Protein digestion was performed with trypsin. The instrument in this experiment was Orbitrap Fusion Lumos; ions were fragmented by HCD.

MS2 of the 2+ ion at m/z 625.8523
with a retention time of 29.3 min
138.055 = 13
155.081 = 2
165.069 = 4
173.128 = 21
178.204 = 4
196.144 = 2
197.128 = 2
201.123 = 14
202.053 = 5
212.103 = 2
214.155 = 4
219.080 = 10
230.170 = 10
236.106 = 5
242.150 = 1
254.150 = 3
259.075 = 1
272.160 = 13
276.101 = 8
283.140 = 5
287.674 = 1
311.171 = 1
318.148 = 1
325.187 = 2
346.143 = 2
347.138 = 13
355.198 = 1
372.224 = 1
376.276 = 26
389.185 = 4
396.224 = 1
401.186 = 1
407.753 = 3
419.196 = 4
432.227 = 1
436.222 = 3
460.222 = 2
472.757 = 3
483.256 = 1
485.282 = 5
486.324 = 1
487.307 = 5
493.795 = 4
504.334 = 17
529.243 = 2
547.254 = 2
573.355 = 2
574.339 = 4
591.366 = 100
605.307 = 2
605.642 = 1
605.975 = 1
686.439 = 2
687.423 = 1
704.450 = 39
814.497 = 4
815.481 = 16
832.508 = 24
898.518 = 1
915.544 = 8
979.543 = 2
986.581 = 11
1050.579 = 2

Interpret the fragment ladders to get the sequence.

In neutral form, the 2+ precursor at m/z 625.8523 has a mass of 1249.690 Da.

Start at 19.018 (water plus a proton) and follow the y series from the C-terminus:
y1 376.276: +357.258 = K(+229.16)
y2 504.334: +128.058 = Q
y3 591.366: +87.032 = S
y4 704.450: +113.084 = L/I
y5 832.508: +128.058 = Q
y6 979.543: +147.035 = M(+15.99)
y7 1050.579: +71.036 = A
Between the last y ion and the whole peptide (MH+): 200.12 = maybe L/I + S, or T + V; order not shown

With a proton (1.007) as the starting point, the b ladder from the N-terminus reads:
b2 201.123: +200.116 = maybe L/I + S, or T + V; order not shown
b3 272.160: +71.037 = A
b4 419.196: +147.036 = M(+15.99)
b5 547.254: +128.058 = Q

From these steps alone: {200.116}AM[Oxidation]QLSQK[TMT6plex]. L stands for leucine or isoleucine, which have the same mass.

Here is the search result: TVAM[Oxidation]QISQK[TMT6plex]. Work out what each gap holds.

200.116: TV, 200.116 by calculation
Whole peptide: calculated 1249.690 Da, measured 1249.690.

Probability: 0.99
Identified fragments: y1 +K[TMT6plex] 376.276; y2 +Q 504.334; y3 +S 591.366; y4 +I 704.450; y5 +Q 832.508; y6 +M[Oxidation] 979.543; y7 +A 1050.579; b2 +TV 201.123; b3 +A 272.160; b4 +M[Oxidation] 419.196; b5 +Q 547.254; y2-H2O 486.324; y2-NH3 487.307; y3-H2O 573.355; y3-NH3 574.339; y4-H2O 686.439; y4-NH3 687.423; y5-H2O 814.497; y5-NH3 815.481; y5-H2O^2+ 407.753; y6-CH4SO 915.544; y7-CH4SO 986.581; b3-H2O 254.150; b4-CH4SO 355.198; b4-H2O 401.186; b5-CH4SO 483.256; b5-H2O 529.243; a2 173.128; internal-QI-CO 214.155; internal-AM[Oxidation] 219.080; internal-QI 242.150; internal-M[Oxidation]Q 276.101; internal-VAM[Oxidation] 318.148; internal-AM[Oxidation]Q 347.138; internal-M[Oxidation]QI 389.185; internal-AM[Oxidation]QI 460.222; cleaved tag 230.170